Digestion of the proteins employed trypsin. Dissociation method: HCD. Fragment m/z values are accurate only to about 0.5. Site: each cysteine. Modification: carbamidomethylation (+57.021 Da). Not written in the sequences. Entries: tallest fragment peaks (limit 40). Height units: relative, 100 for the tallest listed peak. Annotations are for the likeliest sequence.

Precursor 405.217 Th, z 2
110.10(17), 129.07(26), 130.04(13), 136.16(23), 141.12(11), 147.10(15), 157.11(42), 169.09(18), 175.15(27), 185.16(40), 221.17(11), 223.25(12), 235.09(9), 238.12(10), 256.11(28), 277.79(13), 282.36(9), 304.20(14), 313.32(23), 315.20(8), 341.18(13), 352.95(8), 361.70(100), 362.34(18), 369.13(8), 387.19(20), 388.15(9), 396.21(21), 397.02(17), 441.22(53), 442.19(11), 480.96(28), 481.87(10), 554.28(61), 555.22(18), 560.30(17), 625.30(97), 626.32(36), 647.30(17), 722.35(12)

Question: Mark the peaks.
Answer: 175.15 y1 +R; 304.20 y2 +E; 441.22 y3 +H; 554.28 y4 +L; 277.79 y4(2+); 625.30 y5 +A; 313.32 y5(2+); 722.35 y6 +P; 361.70 y6(2+); 185.16 b2 +SP; 256.11 b3 +A; 369.13 b4 +L; 238.12 b3-18; 157.11 a2; 341.18 a4; 396.21 p-18(2+); 110.10 Imm-H; 442.19 y3 M+1; 555.22 y4 M+1; 626.32 y5 M+1

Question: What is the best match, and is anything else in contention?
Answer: SPALHER
Match probability: 99%
Runners-up: none in contention

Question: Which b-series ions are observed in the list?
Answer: b2, b3 and b4.

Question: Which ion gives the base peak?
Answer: At m/z 361.70: y6(2+), corresponding to the last 6 residues (PALHER), charge 2+.

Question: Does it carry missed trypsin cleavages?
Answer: None present.